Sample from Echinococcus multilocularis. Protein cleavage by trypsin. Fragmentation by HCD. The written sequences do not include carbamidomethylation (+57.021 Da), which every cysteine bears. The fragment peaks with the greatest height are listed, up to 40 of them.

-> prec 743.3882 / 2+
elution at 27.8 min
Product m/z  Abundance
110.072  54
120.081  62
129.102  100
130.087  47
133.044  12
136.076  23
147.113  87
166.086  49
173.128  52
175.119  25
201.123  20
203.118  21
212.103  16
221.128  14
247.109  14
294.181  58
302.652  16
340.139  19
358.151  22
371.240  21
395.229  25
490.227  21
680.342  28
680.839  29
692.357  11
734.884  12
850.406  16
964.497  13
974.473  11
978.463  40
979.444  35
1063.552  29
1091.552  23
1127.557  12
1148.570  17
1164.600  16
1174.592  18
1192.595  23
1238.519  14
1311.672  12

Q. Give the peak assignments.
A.
  120.081 immonium F
  129.102 y1-H2O+
  130.087 y1-NH3+
  136.076 immonium Y
  147.113 y1+
  173.128 a2+
  201.123 b2+
  294.181 y2+
  395.229 y3+
  850.406 b7+
  978.463 b8+
  1063.552 a9+
  1091.552 b9+
  1164.600 a10+
  1174.592 b10-H2O+
  1192.595 b10+

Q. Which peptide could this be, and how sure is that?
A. SLTDRNYQLTFK (confidence 99%)

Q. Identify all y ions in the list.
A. y1, y2 and y3.

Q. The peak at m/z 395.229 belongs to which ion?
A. You are looking at y3+ at m/z 395.229, which corresponds to the last 3 residues (TFK), charge 1+.